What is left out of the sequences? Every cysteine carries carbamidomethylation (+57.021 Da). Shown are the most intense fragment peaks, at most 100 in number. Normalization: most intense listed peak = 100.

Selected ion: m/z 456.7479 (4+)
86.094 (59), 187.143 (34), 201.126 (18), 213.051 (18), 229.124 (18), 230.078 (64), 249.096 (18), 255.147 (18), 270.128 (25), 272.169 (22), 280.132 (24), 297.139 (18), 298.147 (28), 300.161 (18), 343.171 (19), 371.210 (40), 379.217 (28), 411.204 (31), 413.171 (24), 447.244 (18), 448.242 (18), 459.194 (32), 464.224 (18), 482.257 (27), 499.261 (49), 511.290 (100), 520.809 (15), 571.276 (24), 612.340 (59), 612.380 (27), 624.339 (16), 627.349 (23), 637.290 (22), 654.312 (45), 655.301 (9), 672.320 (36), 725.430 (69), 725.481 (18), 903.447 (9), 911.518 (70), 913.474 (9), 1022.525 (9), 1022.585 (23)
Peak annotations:
mz,ion
86.094,L/I immonium
213.051,b2-NH3
230.078,b2
371.210,y3
499.261,y4
511.290,y8-H2O++
571.276,b5
612.340,y5
627.349,y10++
654.312,b6-H2O
655.301,b6-NH3
672.320,b6
725.430,y6
911.518,y7
913.474,b8
1022.525,y8-NH3
Putative IDs:
1) DNIDITLQWLIQHSK, probability 99%
Mods: none; Molecular formula: C82H130N22O25; Cleavages seen: 8 of 14; Measured neutral mass: 1822.962 Da; Order taken from the database: D1-N2, I3-I5, L7-Q8, H13-K15

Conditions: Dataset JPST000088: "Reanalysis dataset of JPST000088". The sample was sourced from Homo sapiens. Digested with trypsin. Spectrometer: TripleTOF 5600.